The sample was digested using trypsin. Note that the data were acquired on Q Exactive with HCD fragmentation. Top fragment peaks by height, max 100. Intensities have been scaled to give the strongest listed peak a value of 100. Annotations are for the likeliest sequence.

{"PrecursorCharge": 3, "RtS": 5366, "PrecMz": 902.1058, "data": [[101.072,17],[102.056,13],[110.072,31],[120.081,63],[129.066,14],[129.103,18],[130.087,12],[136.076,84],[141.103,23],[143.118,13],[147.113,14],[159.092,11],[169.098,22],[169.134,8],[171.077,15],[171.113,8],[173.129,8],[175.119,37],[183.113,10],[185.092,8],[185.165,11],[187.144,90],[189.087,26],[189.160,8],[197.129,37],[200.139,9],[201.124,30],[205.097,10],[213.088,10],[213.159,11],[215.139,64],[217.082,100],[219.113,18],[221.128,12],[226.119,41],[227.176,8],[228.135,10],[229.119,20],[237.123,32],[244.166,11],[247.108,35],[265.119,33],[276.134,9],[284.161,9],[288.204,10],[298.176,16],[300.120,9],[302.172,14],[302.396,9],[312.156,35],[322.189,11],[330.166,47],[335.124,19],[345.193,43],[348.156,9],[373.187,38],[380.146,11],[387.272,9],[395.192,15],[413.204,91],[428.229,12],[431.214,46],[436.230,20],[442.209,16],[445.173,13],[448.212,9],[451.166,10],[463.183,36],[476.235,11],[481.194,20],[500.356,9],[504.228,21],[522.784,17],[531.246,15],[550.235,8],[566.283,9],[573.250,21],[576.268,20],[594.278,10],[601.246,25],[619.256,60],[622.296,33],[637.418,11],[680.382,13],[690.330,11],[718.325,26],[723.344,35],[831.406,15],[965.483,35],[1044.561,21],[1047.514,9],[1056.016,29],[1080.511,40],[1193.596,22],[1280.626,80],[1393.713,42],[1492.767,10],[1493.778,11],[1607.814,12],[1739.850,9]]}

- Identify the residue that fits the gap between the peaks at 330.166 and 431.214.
  Peak-to-peak difference 101.048; matches threonine (T), residue mass 101.048.

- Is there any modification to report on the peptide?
  Yes. To report: a diglycine remnant of ubiquitin on K17.

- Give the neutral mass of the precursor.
  The m/z less the proton mass (1.00728), all multiplied by 3, is 2703.296 Da.

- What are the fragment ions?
  internal AG-CO at 101.07, imm E at 102.06, imm F at 120.08, internal AG at 129.07, imm Y at 136.08, internal PA-CO at 141.10, internal PA at 169.10, internal IS-CO at 173.13, y1+ at 175.12, internal IS-H2O at 183.11, internal VI-CO at 185.17, internal IT-CO at 187.14, a2+ at 189.09, internal IT-H2O at 197.13, internal IS at 201.12, internal GF at 205.10, internal VI at 213.16, internal IT at 215.14, b2+ at 217.08, internal PAG at 226.12, internal DI at 229.12, internal TY-CO at 237.12, internal TY-H2O at 247.11, internal TY at 265.12, internal AGF at 276.13, a3+ at 302.17, b3-H2O+ at 312.16, y2+ at 322.19, b3+ at 330.17, internal PAGF at 373.19, b4-H2O+ at 413.20, b4+ at 431.21, y3+ at 436.23, internal GFMD at 451.17, internal PAGFM at 504.23, a5+ at 566.28, b5-H2O+ at 576.27, b5+ at 594.28, internal PAGFMD at 619.26, y5+ at 622.30, y6+ at 723.34, y7+ at 965.48, y18-NH3++ at 1047.51, y18++ at 1056.02, y8+ at 1080.51, y9+ at 1193.60, y10+ at 1280.63, y11+ at 1393.71, y12+ at 1492.77, y12+ M+1 at 1493.78, y13+ at 1607.81

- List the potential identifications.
  #1 TDITYPAGFMDVISIDK(gg)TGENFR [high]

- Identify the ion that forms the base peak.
  That's b2+ at m/z 217.082, in other words the first 2 residues (TD), charge 1+.